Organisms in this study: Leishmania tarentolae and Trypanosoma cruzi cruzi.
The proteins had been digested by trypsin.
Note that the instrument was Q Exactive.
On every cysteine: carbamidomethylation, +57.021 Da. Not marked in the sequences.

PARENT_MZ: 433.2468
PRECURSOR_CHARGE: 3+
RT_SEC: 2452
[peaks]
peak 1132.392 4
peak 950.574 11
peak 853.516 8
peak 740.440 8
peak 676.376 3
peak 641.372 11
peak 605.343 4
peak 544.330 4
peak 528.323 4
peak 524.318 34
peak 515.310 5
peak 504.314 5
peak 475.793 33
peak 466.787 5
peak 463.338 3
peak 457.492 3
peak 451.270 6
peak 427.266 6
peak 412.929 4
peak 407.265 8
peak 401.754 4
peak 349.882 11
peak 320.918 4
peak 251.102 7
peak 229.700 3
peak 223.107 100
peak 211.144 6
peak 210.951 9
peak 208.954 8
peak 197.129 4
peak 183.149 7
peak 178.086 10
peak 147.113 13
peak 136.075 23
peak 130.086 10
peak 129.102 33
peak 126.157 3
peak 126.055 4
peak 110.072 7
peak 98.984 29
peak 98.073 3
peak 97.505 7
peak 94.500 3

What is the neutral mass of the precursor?
The value is 1296.719 Da, the product of (m/z − 1.00728) and 3.

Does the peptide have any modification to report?
No reportable modification.

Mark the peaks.
y1 +K	147.11
y5	504.31
y6 +H	641.37
y7 +V	740.44
y8 +L	853.52
y8²⁺	427.27
y9 +P	950.57
y9²⁺	475.79
y10²⁺ +P	524.32
y10³⁺	349.88
b2 +SY	251.10
y1-H2O	129.10
y1-NH3	130.09
y9-H2O²⁺	466.79
y10-H2O²⁺	515.31
a2	223.11
int(PL-CO)	183.15
int(PL)	211.14
int(PPLV)	407.27
int(PLVHAS)	605.34
imm. H	110.07
imm. Y	136.08

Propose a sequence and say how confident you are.
SYPPLVHASAKK
ID confidence: 99%